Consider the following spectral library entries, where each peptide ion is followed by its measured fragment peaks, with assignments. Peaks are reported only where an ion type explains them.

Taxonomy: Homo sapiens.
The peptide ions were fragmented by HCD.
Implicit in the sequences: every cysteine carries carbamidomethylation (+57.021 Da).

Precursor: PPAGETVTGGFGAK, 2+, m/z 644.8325
102.055 Th / 13 [Imm-E]
120.081 Th / 42 [Imm-F]
129.103 Th / 100 [y1-H2O]
130.087 Th / 42 [y1-NH3]
147.113 Th / 66 [y1]
167.118 Th / 4 [a2]
195.113 Th / 12 [b2]
200.140 Th / 5 [y2-H2O]
201.123 Th / 14 [y2-NH3]
216.098 Th / 4 [int. TGG]
218.150 Th / 13 [y2]
226.118 Th / 12 [int. PAG]
258.110 Th / 3 [int. AGE]
258.145 Th / 5 [y3-NH3]
266.150 Th / 11 [b3]
275.170 Th / 21 [y3]
355.161 Th / 11 [int. PAGE]
422.245 Th / 7 [y4]
424.220 Th / 4 [a5]
452.214 Th / 13 [b5]
536.281 Th / 11 [y6]
596.301 Th / 9 [y13²⁺]
637.332 Th / 21 [y7]
652.329 Th / 4 [b7]
736.399 Th / 8 [y8]
837.444 Th / 16 [y9]
867.417 Th / 13 [b10]
1023.509 Th / 21 [y11]
1094.543 Th / 26 [y12]
1191.604 Th / 16 [y13]
Estimated confidence: 0.99

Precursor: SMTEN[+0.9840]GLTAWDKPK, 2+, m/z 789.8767
129.102 Th / 51 [y1-H2O]
130.086 Th / 4 [y1-NH3]
147.113 Th / 5 [y1]
159.092 Th / 7 [Imm-W]
173.093 Th / 3 [int. TA]
191.085 Th / 75 [a2]
203.103 Th / 28 [int. TE-CO]
205.101 Th / 3 [int. MT-CO]
213.087 Th / 17 [int. TE-H2O]
215.085 Th / 3 [int. MT-H2O]
219.080 Th / 61 [b2]
226.155 Th / 38 [y2-H2O]
231.098 Th / 62 [int. TE]
233.095 Th / 4 [int. MT]
244.129 Th / 14 [int. DK]
244.165 Th / 76 [y2]
254.149 Th / 7 [int. GLT-H2O]
272.160 Th / 6 [int. GLT]
302.118 Th / 42 [b3-H2O]
320.127 Th / 33 [b3]
328.112 Th / 6 [int. TEN[+0.9840]-H2O]
346.126 Th / 31 [int. TEN[+0.9840]]
354.251 Th / 6 [y3-H2O]
359.172 Th / 5 [int. TAW]
372.260 Th / 66 [y3]
373.152 Th / 8 [int. AWD]
387.188 Th / 5 [int. N[+0.9840]GLT]
430.208 Th / 15 [int. WDK]
431.158 Th / 18 [b4-H2O]
469.279 Th / 8 [y4-H2O]
474.199 Th / 27 [int. TAWD]
487.288 Th / 42 [y4]
546.186 Th / 22 [b5-H2O]
603.208 Th / 8 [b6-H2O]
672.329 Th / 4 [y12-NH3²⁺]
673.366 Th / 58 [y5]
680.845 Th / 28 [y12²⁺]
716.293 Th / 8 [b7-H2O]
744.404 Th / 59 [y6]
781.366 Th / 7 [precursor-NH3²⁺]
845.451 Th / 100 [y7]
888.378 Th / 6 [b9-H2O]
958.541 Th / 17 [y8]
1015.559 Th / 76 [y9]
1112.583 Th / 6 [y10-H2O]
1130.588 Th / 65 [y10]
1241.622 Th / 8 [y11-H2O]
1259.631 Th / 22 [y11]
1360.675 Th / 33 [y12]
Estimated confidence: 0.99

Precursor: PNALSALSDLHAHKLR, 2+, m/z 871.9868
158.092 Th / 2 [y1-NH3]
175.119 Th / 22 [y1]
184.108 Th / 6 [a2]
186.087 Th / 9 [int. NA]
209.104 Th / 3 [int. HA]
212.103 Th / 68 [b2]
255.145 Th / 6 [a3]
265.129 Th / 3 [b3-H2O]
271.176 Th / 2 [y2-NH3]
272.161 Th / 5 [int. ALS]
283.140 Th / 100 [b3]
288.203 Th / 24 [y2]
299.172 Th / 5 [int. NAL]
343.198 Th / 2 [int. ALSA]
368.229 Th / 13 [a4]
396.227 Th / 11 [b4]
416.300 Th / 7 [y3]
483.257 Th / 5 [b5]
536.282 Th / 5 [b6-H2O]
553.358 Th / 15 [y4]
554.291 Th / 5 [b6]
607.368 Th / 2 [y5-NH3]
624.395 Th / 19 [y5]
667.375 Th / 2 [b7]
730.920 Th / 3 [y13²⁺]
761.454 Th / 16 [y6]
766.439 Th / 3 [y14²⁺]
766.945 Th / 6 [y14²⁺ M+1]
863.482 Th / 3 [precursor-NH3²⁺]
869.431 Th / 2 [b9]
874.537 Th / 33 [y7]
989.569 Th / 11 [y8]
1059.571 Th / 3 [y9-NH3]
1076.595 Th / 37 [y9]
1119.582 Th / 2 [b11]
1189.686 Th / 25 [y10]
1260.717 Th / 18 [y11]
1261.719 Th / 19 [y11 M+1]
1329.736 Th / 2 [y12-H2O]
1330.735 Th / 5 [y12-NH3]
1347.748 Th / 43 [y12]
1460.832 Th / 10 [y13]
1461.838 Th / 11 [y13 M+1]
1531.866 Th / 8 [y14]
Estimated confidence: 0.99

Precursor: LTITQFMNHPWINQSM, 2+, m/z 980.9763
110.072 Th / 8 [Imm-H]
150.059 Th / 31 [y1]
187.145 Th / 55 [a2]
197.129 Th / 44 [b2-H2O]
215.140 Th / 100 [b2]
216.099 Th / 10 [int. QS]
228.135 Th / 7 [int. IN]
230.115 Th / 31 [int. TQ]
237.091 Th / 21 [y2]
243.110 Th / 75 [int. NQ]
284.141 Th / 18 [int. PW]
298.178 Th / 16 [int. TIT-H2O]
310.214 Th / 68 [b3-H2O]
312.132 Th / 8 [int. NQS-H2O]
316.188 Th / 12 [int. TIT]
325.189 Th / 13 [int. ITQ-H2O]
330.145 Th / 17 [int. NQS]
343.200 Th / 14 [int. ITQ]
347.140 Th / 34 [y3-H2O]
348.120 Th / 12 [y3-NH3]
356.194 Th / 9 [int. INQ]
365.150 Th / 20 [y3]
377.184 Th / 12 [int. TQF]
397.229 Th / 8 [int. PWI]
411.263 Th / 28 [b4-H2O]
429.273 Th / 29 [b4]
444.250 Th / 8 [int. TITQ]
461.183 Th / 12 [y4-H2O]
462.168 Th / 15 [y4-NH3]
479.195 Th / 25 [y4]
511.269 Th / 10 [int. PWIN]
539.323 Th / 16 [b5-H2O]
557.334 Th / 11 [b5]
639.329 Th / 17 [int. PWINQ]
726.360 Th / 7 [int. PWINQS]
857.397 Th / 8 [y7-H2O]
858.387 Th / 17 [y7-NH3]
875.412 Th / 55 [y7]
994.462 Th / 12 [y8-H2O]
1012.470 Th / 12 [y8]
1068.547 Th / 8 [b9-H2O]
1069.526 Th / 9 [b9-NH3]
1086.546 Th / 40 [b9]
1109.491 Th / 9 [y9-NH3]
1126.512 Th / 16 [y9]
1240.538 Th / 11 [y10-NH3]
1257.564 Th / 24 [y10]
1341.685 Th / 11 [a11]
1352.645 Th / 7 [b11-NH3]
1369.678 Th / 33 [b11]
1387.591 Th / 12 [y11-NH3]
1388.602 Th / 14 [y11-NH3 M+1]
1404.629 Th / 34 [y11]
1454.760 Th / 12 [a12]
1455.765 Th / 17 [a12 M+1]
1482.766 Th / 41 [b12]
1483.765 Th / 45 [b12 M+1]
1515.650 Th / 15 [y12-NH3]
1532.687 Th / 8 [y12]
1533.687 Th / 9 [y12 M+1]
1596.815 Th / 18 [b13]
1597.807 Th / 25 [b13 M+1]
1633.739 Th / 23 [y13]
Estimated confidence: 0.99